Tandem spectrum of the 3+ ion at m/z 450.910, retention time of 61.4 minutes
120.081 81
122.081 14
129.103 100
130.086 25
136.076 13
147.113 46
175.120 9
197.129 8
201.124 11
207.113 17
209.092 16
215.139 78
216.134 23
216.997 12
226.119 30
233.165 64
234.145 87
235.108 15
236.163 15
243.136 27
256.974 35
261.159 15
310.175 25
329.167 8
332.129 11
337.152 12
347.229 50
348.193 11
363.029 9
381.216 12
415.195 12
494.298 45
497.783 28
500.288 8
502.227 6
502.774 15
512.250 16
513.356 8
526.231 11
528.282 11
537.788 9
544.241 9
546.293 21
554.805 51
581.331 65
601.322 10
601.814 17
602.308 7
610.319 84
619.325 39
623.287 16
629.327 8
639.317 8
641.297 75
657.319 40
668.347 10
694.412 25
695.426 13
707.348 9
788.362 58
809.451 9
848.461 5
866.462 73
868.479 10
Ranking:
1. LENKGDLSFLSK	high
Formula: C60H99N15O20 | Intensity explained: 67% | Residues whose order the peaks leave open: G5-D6
Matched peaks: {"120.081": "Imm-F", "129.103": "y1-H2O", "130.086": "y1-NH3", "147.113": "y1", "201.124": "internal LS", "207.113": "internal SF-CO", "215.139": "a2", "216.134": "y2-H2O", "233.165": "internal FL-CO", "234.145": "y2", "235.108": "internal SF", "243.136": "b2", "261.159": "internal FL", "329.167": "b6++", "347.229": "y3", "348.193": "internal LSF", "415.195": "internal NKGD", "494.298": "y4", "497.783": "y9++", "546.293": "y10-NH3++", "554.805": "y10++", "581.331": "y5", "610.319": "y11-H2O++", "619.325": "y11++", "629.327": "a6", "657.319": "b6", "694.412": "y6", "866.462": "y8"}

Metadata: Taxonomy: Homo sapiens. For digestion, trypsin was used. Fragmentation type: HCD.